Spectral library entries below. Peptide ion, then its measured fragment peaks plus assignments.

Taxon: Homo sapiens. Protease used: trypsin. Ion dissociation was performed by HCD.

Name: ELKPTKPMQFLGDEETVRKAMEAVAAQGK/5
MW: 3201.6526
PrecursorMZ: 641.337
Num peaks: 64
120.081 5 F immonium
129.102 80 y1-H2O
136.076 8
143.118 5 int LG-CO
171.112 6 int LG
204.134 11 y2
215.139 15 a2
287.171 5 y6++
315.165 5 y3-NH3
327.202 9 int KPT
332.192 7 y3
403.229 22 y4
474.266 68 y5
530.287 4 y15+++
573.338 26 y6
573.635 7
592.318 4 b10-NH3++
593.312 6
627.316 4
627.571 6
630.649 8 y18+++
630.992 6
634.134 5
634.333 11
634.530 8
634.732 5
637.736 65 p-H2O^5
637.935 92 p-NH3^5
638.135 100 p-NH3^5 M+1
638.334 39 p-NH3^5 M+2
638.536 40 p-NH3^5 M+3
644.371 19 y7
647.088 5
653.835 8
654.085 7
668.346 8 y19+++
671.602 11
671.851 14
672.103 13
678.852 6
679.105 4
679.411 5 b6-H2O
683.355 4 int PTKPMQ
708.863 30
709.114 39
709.364 34
717.371 5 y20+++
730.406 6 y14++
734.385 10 b13-H2O++
741.136 6
741.386 8
743.392 5 b13++
754.047 4
754.376 9
773.411 8 y8
786.421 4 y15-NH3++
794.920 4 y15++
799.417 4
816.426 4
830.417 5
836.086 9 y23+++
859.447 4 y16++
945.472 20 y18++
1002.015 5 y19++
Probability: 99%